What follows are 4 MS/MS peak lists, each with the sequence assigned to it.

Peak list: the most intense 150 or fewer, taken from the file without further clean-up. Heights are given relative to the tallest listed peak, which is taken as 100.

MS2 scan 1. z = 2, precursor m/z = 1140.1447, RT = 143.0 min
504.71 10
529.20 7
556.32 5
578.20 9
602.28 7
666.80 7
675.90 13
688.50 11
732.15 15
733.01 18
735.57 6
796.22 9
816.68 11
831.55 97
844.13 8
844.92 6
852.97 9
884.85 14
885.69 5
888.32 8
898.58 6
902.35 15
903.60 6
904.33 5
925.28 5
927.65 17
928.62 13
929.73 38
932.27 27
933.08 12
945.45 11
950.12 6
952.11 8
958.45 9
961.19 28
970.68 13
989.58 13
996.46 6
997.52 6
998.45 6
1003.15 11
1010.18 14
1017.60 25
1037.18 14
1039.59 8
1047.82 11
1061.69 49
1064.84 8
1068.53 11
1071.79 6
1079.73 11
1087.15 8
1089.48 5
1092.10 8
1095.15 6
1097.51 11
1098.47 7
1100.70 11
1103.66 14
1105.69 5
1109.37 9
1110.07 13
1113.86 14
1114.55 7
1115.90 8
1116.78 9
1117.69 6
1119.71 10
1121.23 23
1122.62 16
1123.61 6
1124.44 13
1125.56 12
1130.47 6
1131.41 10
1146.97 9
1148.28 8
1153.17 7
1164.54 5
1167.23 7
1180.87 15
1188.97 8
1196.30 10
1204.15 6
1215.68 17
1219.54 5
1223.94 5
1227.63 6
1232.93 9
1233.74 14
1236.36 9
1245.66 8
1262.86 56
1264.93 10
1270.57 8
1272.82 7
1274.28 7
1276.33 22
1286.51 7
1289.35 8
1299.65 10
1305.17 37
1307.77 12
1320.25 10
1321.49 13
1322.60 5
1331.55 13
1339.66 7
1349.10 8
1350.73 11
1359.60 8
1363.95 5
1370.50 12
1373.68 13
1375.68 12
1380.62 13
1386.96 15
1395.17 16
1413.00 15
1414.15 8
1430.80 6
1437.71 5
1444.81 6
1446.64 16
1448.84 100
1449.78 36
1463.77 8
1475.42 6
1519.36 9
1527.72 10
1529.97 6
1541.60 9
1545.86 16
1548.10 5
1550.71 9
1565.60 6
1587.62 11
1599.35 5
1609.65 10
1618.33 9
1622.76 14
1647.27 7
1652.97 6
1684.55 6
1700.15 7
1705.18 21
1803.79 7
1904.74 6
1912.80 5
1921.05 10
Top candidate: [TMT6plex]-EK[TMT6plex]DGEFSVLQLVGMLR 99%
Chemical formula: C96[13C]8H173N23[15N]2O29S
Share of listed intensity explained: 28%
Explained peaks: 688.50 y6 or a2, 816.68 y7, 831.55 b3, 929.73 y8, 961.19 y15 2+, 989.58 a5, 1017.60 b5, 1131.41 precursor-H2O 2+, 1233.74 b7-H2O, 1262.86 y11, 1350.73 b8, 1430.80 y13-H2O, 1448.84 y13, 1449.78 y13 13C, 1463.77 b9, 1545.86 y14-H2O, 1705.18 b11, 1921.05 y15

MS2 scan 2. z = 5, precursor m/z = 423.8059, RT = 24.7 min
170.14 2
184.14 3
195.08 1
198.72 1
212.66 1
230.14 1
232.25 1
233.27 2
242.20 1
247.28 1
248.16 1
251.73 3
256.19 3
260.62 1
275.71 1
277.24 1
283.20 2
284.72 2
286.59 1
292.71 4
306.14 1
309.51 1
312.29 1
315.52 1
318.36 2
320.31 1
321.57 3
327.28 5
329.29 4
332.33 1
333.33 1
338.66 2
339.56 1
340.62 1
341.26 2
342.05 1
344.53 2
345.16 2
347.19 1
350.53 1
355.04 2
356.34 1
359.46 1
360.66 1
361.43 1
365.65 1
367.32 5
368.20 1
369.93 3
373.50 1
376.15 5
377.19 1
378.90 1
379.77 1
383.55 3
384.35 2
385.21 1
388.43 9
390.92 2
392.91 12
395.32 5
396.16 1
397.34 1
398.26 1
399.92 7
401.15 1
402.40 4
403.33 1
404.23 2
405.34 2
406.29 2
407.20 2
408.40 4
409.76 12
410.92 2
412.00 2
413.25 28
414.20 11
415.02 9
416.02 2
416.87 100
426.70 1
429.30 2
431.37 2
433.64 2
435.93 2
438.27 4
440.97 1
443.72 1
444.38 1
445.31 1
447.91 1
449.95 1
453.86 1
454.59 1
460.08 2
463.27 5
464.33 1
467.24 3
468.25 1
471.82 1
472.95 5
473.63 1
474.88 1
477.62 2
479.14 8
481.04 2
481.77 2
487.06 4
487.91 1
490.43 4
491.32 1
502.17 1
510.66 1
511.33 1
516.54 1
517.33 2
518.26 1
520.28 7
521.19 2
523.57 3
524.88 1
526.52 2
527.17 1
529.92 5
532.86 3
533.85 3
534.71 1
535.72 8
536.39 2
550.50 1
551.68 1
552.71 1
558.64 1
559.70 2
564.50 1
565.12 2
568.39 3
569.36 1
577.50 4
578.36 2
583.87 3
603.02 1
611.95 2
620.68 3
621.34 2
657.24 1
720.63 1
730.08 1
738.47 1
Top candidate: [TMT6plex]-HGSGLGHSSSHGQHGSGSGR 99%
Chemical formula: C81[13C]4H132N33[15N]O30
Share of listed intensity explained: 6%
Explained peaks: 367.32 b1, 368.20 b1 13C, 376.15 y4, 377.19 y4 13C, 463.27 y5, 464.33 y5 13C, 520.28 y6, 521.19 y6 13C

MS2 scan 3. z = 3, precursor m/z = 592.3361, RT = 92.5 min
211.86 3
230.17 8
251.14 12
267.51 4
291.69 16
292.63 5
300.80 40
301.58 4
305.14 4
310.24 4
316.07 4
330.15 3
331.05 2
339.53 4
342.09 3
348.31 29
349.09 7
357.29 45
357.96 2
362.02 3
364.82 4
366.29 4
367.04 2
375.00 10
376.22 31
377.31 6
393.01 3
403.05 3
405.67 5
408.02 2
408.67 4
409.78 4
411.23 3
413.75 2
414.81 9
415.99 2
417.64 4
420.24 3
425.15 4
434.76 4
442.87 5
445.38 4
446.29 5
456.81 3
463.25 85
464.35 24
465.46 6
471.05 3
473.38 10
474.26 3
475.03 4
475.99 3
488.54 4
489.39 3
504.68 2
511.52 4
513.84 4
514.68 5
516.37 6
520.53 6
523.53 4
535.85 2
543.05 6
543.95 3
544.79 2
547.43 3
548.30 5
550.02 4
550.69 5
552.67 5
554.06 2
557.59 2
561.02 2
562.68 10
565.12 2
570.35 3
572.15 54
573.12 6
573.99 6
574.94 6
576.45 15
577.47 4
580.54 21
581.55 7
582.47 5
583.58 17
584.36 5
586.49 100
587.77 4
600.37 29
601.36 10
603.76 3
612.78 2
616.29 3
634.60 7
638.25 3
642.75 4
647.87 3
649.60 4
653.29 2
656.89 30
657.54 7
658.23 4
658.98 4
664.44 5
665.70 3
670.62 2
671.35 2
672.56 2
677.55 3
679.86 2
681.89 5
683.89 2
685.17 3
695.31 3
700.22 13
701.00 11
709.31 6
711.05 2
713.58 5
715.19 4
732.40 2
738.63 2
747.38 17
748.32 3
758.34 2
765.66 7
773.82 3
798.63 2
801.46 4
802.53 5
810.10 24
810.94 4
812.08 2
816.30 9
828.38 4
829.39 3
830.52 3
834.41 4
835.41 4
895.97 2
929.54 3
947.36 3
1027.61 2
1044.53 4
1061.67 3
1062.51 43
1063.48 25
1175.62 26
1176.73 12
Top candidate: [TMT6plex]-TESSLSLDIHSK[TMT6plex] 99%
Chemical formula: C71[13C]8H133N17[15N]2O26
Share of listed intensity explained: 46%
Explained peaks: 300.80 y3 2+, 357.29 y4 2+, 376.22 y1, 377.31 y1 13C, 414.81 y5 2+, 463.25 y2, 464.35 y2 13C, 586.49 precursor-H2O 3+, 600.37 y3, 601.36 y3 13C, 656.89 b10 2+, 700.22 b11 2+, 747.38 b5, 748.32 b5 13C, 828.38 y5, 829.39 y5 13C, 834.41 b6, 1062.51 b8, 1063.48 b8 13C, 1175.62 b9, 1176.73 b9 13C

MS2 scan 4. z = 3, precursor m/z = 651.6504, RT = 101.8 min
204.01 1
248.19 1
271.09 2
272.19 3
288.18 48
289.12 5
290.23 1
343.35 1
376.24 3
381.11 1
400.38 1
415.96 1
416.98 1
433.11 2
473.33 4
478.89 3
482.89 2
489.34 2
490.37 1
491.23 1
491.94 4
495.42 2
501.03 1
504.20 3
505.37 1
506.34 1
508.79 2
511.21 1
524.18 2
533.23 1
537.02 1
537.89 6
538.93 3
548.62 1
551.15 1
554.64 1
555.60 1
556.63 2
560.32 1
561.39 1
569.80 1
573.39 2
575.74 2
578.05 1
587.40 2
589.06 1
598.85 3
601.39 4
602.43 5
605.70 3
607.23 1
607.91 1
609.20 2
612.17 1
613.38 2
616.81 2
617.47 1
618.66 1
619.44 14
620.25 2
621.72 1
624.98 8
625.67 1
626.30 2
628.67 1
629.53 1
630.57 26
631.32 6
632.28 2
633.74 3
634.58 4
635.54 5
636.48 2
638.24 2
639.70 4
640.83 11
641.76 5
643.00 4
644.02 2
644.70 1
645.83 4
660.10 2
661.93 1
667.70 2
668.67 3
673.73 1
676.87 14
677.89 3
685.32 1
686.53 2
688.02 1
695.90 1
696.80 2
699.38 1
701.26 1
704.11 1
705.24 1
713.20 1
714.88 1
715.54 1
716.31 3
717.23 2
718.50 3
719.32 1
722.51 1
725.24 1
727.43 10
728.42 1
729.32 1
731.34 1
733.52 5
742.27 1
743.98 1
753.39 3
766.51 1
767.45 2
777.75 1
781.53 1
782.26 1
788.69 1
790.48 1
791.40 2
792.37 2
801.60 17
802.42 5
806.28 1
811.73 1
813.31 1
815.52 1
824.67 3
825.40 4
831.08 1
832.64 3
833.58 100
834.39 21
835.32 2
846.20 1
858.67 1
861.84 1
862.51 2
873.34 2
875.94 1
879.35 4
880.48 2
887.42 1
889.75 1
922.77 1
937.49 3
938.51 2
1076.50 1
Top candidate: [TMT6plex]-LFEGNM[Oxidation]HYDTPDIR 99%
Chemical formula: C83[13C]4H130N21[15N]O27S
Share of listed intensity explained: 42%
Explained peaks: 288.18 y2, 619.44 b3 or b8 2+, 630.57 y10-H2O 2+, 676.87 b9 2+, 716.31 y6, 717.23 y6 13C, 727.43 b10 2+, 833.58 b12 2+, 879.35 y7, 880.48 y7 13C, 937.49 b6

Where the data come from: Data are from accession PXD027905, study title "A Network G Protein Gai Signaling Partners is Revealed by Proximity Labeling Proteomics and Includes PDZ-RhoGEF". The biological source of the sample is Homo sapiens. The sample was digested using trypsin. Spectra from Orbitrap Fusion, fragmentation method CID. Fragment tolerance: 0.5 m/z.